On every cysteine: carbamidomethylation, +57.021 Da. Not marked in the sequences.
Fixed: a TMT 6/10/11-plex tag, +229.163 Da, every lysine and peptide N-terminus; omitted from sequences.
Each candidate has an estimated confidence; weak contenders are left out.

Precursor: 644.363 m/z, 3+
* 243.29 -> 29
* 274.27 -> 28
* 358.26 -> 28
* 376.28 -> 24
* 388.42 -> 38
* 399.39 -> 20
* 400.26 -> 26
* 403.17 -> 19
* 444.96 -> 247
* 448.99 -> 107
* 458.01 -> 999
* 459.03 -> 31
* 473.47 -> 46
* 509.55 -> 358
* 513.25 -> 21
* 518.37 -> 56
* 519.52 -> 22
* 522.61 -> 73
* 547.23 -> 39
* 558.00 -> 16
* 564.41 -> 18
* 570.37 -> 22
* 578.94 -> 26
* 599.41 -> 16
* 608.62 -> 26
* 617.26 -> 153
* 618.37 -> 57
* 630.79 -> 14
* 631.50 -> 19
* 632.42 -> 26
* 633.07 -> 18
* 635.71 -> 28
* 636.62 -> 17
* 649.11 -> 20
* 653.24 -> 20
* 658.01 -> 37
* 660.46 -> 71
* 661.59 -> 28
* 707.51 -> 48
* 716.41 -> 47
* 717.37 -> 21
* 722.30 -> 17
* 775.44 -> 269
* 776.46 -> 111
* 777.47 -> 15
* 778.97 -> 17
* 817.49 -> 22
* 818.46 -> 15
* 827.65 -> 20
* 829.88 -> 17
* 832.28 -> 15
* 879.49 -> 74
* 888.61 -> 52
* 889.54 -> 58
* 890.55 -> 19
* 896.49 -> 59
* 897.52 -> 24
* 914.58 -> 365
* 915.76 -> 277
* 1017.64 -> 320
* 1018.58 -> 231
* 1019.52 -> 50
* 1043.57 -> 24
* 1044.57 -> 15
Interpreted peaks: 274.27 -> y2 | 518.37 -> y4 | 617.26 -> y5 | 716.41 -> y6 | 817.49 -> y7 | 914.58 -> y8 | 458.01 -> y8++ | 1043.57 -> y9 | 578.94 -> y10++ | 400.26 -> b2 | 660.46 -> b4 | 775.44 -> b5 | 888.61 -> b6 | 444.96 -> b6++ | 1017.64 -> b7 | 509.55 -> b7++ | 658.01 -> b10++ | 707.51 -> b11++ | 896.49 -> y8-H2O | 448.99 -> y8-H2O++ | 632.42 -> a4 | 519.52 -> y4 iso1 | 618.37 -> y5 iso1 | 661.59 -> b4 iso1 | 717.37 -> y6 iso1 | 776.46 -> b5 iso1 | 818.46 -> y7 iso1 | 1018.58 -> b7 iso1 | 1044.57 -> y9 iso1
Putative peptide: AVFLDLEPTVVDEVR
Estimated probability: 99%
Elemental formula: C85[13C]4H144N19[15N]O27; Intensity explained: 76%; Backbone bonds with an ion: 10 of 14; Precursor neutral mass: 1930.067 Da

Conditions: Species: Paratrimastix pyriformis. The sample: material: cells; tmt channels: differential centrifugation subcellular fractions (LOPIT). The sample was digested using trypsin. The spectra come from Orbitrap Fusion, and fragmentation was by CID. MS2 resolution: low (0.5 m/z tolerance).